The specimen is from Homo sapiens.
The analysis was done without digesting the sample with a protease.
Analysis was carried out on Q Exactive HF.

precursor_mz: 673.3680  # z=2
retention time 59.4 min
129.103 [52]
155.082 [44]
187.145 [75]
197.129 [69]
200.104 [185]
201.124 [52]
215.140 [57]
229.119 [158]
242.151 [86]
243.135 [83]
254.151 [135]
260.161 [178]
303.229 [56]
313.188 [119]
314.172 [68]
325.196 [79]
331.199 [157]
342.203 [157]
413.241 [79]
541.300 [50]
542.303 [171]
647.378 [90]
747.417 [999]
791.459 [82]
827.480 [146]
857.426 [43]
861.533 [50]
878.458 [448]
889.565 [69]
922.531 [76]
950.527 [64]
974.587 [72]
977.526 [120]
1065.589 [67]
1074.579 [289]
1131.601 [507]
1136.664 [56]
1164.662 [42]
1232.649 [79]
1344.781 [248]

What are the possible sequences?
LTGPVMPVRNVY (near certain)

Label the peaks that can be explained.
747.417 y6 | 878.458 y7 | 977.526 y8 | 1074.579 y9 | 1131.601 y10 | 1232.649 y11 | 215.140 b2 | 1065.589 b10 | 1164.662 b11 | 197.129 b2-H2O | 254.151 b3-H2O | 187.145 a2 | 1136.664 a11 | 155.082 GP internal

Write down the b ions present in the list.
b2, b10 and b11.